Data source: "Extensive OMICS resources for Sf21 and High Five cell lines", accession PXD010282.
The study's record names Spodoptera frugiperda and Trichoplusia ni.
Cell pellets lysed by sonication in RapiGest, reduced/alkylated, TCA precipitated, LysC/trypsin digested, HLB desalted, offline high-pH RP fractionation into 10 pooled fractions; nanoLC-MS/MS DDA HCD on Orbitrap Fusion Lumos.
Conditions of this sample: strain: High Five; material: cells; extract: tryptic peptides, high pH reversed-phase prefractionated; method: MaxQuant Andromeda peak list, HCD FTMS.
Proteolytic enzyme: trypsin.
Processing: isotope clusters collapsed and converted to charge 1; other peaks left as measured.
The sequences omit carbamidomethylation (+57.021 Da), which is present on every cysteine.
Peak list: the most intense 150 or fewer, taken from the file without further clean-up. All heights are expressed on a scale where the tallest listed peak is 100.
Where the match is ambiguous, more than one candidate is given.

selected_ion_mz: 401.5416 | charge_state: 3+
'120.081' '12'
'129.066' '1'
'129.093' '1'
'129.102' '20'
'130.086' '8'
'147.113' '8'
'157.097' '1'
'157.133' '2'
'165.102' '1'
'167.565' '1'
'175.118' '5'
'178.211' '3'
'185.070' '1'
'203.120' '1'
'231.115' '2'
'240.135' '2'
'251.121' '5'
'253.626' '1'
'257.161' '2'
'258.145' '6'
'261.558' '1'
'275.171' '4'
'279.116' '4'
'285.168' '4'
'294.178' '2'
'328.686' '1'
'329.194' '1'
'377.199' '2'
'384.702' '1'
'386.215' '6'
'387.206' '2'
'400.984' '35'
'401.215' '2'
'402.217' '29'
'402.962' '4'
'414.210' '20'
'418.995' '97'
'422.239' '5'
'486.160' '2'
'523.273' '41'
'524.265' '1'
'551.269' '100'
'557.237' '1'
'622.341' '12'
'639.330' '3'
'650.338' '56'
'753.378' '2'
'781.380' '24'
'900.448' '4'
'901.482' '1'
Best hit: RQEHVMFQK (high)
PTMs: none; Elemental formula: C52H83N17O14S; Calculated monoisotopic mass: 1201.6026 Da; Bond coverage: 7 of 8; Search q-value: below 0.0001; Order taken from the database: R1-Q2
Peak identities: {"147.113": "y1", "275.171": "y2", "422.239": "y3", "285.168": "b2", "414.210": "b3", "551.269": "b4", "650.338": "b5", "781.380": "b6", "129.102": "y1-H2O", "130.086": "y1-NH3", "257.161": "y2-H2O", "258.145": "y2-NH3", "900.448": "y7-H2O", "386.215": "a3", "523.273": "a4", "622.341": "a5", "753.378": "a6", "203.120": "internal-VM-CO", "231.115": "internal-VM", "251.121": "internal-MF-CO", "279.116": "internal-MF", "120.081": "imm. F"}